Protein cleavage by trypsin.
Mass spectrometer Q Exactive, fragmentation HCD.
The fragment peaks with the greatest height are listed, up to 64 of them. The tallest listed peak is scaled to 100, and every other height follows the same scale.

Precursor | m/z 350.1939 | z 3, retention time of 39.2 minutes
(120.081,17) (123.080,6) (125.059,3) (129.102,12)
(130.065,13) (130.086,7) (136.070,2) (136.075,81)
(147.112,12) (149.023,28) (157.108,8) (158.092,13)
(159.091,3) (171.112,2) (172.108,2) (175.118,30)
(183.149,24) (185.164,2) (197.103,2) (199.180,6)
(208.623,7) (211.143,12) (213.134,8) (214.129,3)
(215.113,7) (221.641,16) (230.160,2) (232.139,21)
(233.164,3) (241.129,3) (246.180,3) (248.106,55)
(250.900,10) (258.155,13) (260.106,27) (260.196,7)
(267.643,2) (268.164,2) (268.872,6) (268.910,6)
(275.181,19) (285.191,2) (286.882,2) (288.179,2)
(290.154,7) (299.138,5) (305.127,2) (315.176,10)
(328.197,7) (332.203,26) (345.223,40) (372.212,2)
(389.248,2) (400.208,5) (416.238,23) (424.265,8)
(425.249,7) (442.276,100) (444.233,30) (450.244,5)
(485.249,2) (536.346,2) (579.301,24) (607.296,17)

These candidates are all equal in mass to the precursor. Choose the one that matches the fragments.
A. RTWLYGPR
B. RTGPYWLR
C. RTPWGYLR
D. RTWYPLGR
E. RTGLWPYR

D; RTWYPLGR.

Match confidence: 99%
Peak assignments: 136.075 imm(Y), 157.108 y1-H2O, 158.092 y1-NH3, 159.091 imm(W), 171.112 int LG, 175.118 y1, 183.149 int PL-CO, 211.143 int PL, 214.129 y2-H2O, 215.113 y2-NH3, 221.641 y4++, 230.160 a2, 232.139 y2, 241.129 b2-NH3, 258.155 b2, 268.164 int PLG, 328.197 y3-NH3, 345.223 y3, 416.238 a3, 424.265 y4-H2O, 425.249 y4-NH3, 442.276 y4, 444.233 b3, 579.301 a4, 607.296 b4